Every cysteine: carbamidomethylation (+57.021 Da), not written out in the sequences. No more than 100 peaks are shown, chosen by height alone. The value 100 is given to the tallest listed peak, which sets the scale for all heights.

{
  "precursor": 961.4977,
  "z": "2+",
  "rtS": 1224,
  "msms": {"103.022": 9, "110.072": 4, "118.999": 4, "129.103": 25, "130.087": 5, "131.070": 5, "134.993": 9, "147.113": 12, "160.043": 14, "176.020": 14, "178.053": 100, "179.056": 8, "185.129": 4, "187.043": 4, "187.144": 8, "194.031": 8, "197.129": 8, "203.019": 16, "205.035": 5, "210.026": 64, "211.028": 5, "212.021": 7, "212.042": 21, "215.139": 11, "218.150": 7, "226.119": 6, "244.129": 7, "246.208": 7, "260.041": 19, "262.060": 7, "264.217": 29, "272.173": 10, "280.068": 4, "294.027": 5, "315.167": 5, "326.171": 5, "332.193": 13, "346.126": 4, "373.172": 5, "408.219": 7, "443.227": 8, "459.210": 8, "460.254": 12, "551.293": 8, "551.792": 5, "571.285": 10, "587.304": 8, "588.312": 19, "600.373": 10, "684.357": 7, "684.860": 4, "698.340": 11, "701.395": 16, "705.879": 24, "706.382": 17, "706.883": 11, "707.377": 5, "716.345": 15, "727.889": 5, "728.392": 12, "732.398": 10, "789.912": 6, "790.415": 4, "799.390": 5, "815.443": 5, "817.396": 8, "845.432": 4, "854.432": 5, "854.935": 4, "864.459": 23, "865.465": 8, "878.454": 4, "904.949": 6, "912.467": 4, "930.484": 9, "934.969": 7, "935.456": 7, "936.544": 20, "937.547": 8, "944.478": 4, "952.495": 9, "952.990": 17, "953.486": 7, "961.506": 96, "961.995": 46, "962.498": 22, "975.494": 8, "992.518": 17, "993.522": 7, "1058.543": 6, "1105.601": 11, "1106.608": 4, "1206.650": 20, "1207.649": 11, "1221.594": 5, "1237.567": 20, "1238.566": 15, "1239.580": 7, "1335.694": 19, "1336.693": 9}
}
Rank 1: LTEDKETLQYLQQNAK [very high, 99%]
Modified residues: none
Calculated mass: 1920.9793 Da
Precursor mass error: +0.8 ppm
Matched intensity: 37%
Protein match: Gamma-tubulin complex component 2 (TUBGCP2, Q9BSJ2)
Residues: 88-103
Taxon: Homo sapiens
Neutral mass: 1920.981 Da
Residues the ladder does not order: none
Annotated peaks:
  147.113 y1
  218.150 y2
  332.193 y3
  460.254 y4
  588.312 y5
  701.395 y6
  864.459 y7
  992.518 y8
  1105.601 y9
  1206.650 y10
  1335.694 y11
  732.398 y12^2+
  789.912 y13^2+
  854.432 y14^2+
  904.949 y15^2+
  215.139 b2
  459.210 b4
  587.304 b5
  716.345 b6
  817.396 b7
  930.484 b8
  1058.543 b9
  1221.594 b10
  129.103 y1-18
  130.087 y1-17
  315.167 y3-17
  443.227 y4-17
  571.285 y5-17
  975.494 y8-17
  845.432 y14-18^2+
  197.129 b2-18
  326.171 b3-18
  698.340 b6-18
  799.390 b7-18
  912.467 b8-18
  187.144 a2
  952.495 precursor-18^2+
  952.990 precursor-17^2+
  346.126 TED internal
  373.172 EDK internal
  790.415 y13^2+ M+1
  854.935 y14^2+ M+1
  865.465 y7 M+1
  953.486 precursor-17^2+ M+1
  993.522 y8 M+1
  1106.608 y9 M+1
  1207.649 y10 M+1
  1336.693 y11 M+1

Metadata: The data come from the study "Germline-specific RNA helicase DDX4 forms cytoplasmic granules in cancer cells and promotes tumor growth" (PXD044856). The sample is from Homo sapiens. Recorded for this sample: treatment: anti-DDX4 immunoprecipitation; extract: immunoprecipitate. Proteins were cut into peptides with trypsin. The measurements used LTQ Orbitrap Elite as the mass spectrometer and HCD for fragmentation.